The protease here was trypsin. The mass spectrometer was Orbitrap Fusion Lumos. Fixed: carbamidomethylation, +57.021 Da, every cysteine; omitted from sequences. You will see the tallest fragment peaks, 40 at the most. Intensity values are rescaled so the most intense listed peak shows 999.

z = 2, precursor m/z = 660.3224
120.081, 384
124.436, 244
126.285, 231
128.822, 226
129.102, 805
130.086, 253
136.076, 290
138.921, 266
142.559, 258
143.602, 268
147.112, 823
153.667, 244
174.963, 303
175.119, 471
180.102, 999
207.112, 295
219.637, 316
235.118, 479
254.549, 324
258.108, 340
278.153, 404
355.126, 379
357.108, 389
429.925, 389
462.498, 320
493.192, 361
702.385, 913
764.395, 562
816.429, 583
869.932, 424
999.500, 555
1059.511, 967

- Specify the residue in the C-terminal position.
  K, lysine.

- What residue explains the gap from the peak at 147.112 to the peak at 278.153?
  Peak-to-peak difference 131.041; matches methionine (M), residue mass 131.040.

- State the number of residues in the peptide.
  It has 11 residues.

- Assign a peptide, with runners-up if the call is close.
  IM(+15.99)NENPVEVMK
P(correct): 0.99

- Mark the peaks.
  129.102: y1-H2O+
130.086: y1-NH3+
147.112: y1+
278.153: y2+
702.385: y6+
816.429: y7+
1059.511: y9+

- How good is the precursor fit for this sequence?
  Calc. m/z 660.3203, error +3.1 ppm.

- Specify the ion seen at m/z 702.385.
  It is y6+ at m/z 702.385: the last 6 residues (PVEVMK), charge 1+.

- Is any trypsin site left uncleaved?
  Zero.

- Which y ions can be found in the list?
  y1, y2, y6, y7 and y9.